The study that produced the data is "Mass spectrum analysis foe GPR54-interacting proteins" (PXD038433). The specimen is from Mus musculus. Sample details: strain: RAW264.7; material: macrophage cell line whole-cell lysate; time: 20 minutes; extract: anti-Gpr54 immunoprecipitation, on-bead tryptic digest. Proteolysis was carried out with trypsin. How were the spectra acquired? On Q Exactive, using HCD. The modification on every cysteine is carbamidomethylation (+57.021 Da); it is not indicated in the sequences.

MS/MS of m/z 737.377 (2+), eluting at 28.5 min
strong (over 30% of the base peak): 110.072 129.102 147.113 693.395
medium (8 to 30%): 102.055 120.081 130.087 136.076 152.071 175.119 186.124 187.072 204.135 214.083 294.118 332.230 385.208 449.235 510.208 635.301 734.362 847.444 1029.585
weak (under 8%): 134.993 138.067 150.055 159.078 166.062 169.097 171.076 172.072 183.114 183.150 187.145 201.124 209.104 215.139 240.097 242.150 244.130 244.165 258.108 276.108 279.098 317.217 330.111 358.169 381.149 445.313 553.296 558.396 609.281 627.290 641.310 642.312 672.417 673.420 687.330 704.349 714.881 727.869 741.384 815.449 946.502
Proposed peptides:
1. [Formyl]-HQSFVLVGETGSGK 0.90
PTMs: formylation on the N-terminus
Elemental formula: C64H100N18O22
Explained intensity: 54%
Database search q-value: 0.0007
Source protein: ATP-dependent RNA helicase DHX15 (Dhx15, O35286)
Organism: Mus musculus
Peak annotations:
102.055: immonium E
110.072: immonium H
120.081: immonium F
129.102: y(1)-H2O
130.087: y(1)-NH3
138.067: a(1)
147.113: y(1)
166.062: b(1)
186.124: y(2)-H2O
204.135: y(2)
276.108: b(2)-H2O
294.118: b(2)
381.149: b(3)
449.235: y(5)
510.208: b(4)-H2O
609.281: b(5)-H2O
627.290: b(5)
635.301: y(7)
734.362: y(8)
847.444: y(9)
946.502: y(10)